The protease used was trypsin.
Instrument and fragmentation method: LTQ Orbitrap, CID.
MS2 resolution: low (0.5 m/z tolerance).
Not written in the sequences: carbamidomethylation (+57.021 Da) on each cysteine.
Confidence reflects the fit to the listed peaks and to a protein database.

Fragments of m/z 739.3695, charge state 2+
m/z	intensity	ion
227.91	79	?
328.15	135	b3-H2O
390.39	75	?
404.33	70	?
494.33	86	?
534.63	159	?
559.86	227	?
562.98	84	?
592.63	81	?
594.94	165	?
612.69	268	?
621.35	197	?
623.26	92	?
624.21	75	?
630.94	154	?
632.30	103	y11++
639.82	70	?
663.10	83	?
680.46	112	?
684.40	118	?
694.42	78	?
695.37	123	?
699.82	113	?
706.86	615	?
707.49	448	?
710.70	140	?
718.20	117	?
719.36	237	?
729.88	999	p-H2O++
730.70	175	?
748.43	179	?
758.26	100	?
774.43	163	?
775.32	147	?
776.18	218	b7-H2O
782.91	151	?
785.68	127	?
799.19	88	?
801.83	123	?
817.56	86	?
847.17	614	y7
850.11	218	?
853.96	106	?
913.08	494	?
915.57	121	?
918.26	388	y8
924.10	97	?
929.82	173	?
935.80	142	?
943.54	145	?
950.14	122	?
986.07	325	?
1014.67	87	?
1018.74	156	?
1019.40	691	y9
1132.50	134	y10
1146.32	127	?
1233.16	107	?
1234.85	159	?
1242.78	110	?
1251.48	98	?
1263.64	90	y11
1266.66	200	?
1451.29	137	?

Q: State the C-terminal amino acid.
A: It is lysine (K).

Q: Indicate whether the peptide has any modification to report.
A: No modification to report.

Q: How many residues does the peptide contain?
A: Peptide length = 13 residues.

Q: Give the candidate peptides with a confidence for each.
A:
1) LTMLTAYDYSTAK	99%

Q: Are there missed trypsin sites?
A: None present.